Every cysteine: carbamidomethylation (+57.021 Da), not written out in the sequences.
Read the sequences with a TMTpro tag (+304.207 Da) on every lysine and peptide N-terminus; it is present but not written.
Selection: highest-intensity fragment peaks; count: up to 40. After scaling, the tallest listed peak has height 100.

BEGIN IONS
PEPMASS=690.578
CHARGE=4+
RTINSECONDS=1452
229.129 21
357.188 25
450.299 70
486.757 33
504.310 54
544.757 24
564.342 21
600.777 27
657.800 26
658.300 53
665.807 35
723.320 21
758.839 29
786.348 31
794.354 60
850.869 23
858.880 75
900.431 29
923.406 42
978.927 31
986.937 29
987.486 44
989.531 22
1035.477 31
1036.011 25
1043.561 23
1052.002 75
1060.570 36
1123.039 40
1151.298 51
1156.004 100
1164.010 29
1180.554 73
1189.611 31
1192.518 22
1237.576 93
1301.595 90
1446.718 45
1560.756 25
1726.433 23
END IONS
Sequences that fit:
1. AGAPADQGAEAADNQREEAADNQR (0.99)
Mods: only the fixed ones; Formula: C103[13C]7H176N36[15N]2O45; Intensity explained: 80%; From protein: Coiled-coil domain-containing protein 8 (CCDC8, Q9H0W5); Residues: 321-344; Order not shown by the fragments: P4-D6, Q7-G8, R16-E17
Fragment assignments:
* 1156.004 = z22^2
* 1237.576 = c22^2
* 1301.595 = c23^2
* 858.880 = y15^2
* 1052.002 = c18^2
* 1180.554 = c21^2
* 450.299 = c2
* 794.354 = y14^2
* 504.310 = b3
* 658.300 = z6
* 1446.718 = c13
* 987.486 = c17^2
* 1123.039 = c20^2
* 1060.570 = c9
* 665.807 = y11^2
* 786.348 = z14^2
* 1189.611 = c10
* 978.927 = z18^2
* 758.839 = y13^2
* 1164.010 = y22^2
* 986.937 = y18^2
* 600.777 = z10^2
* 657.800 = z11^2
* 1560.756 = c14
* 544.757 = y9^2
* 850.869 = z15^2
* 989.531 = c8
* 1192.518 = y23^2
* 723.320 = y12^2

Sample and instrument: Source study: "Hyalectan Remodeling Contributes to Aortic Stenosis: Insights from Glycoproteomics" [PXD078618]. Source species: Homo sapiens. Sample conditions: material: aortic valve leaflet; extract: guanidine HCl extract, glycopeptide enriched (HILIC-Z); multiplexed groups: control valve, noncalcified and calcified regions of diseased valve, pooled reference. For digestion, trypsin was used. Setup: Orbitrap Ascend, EThcD.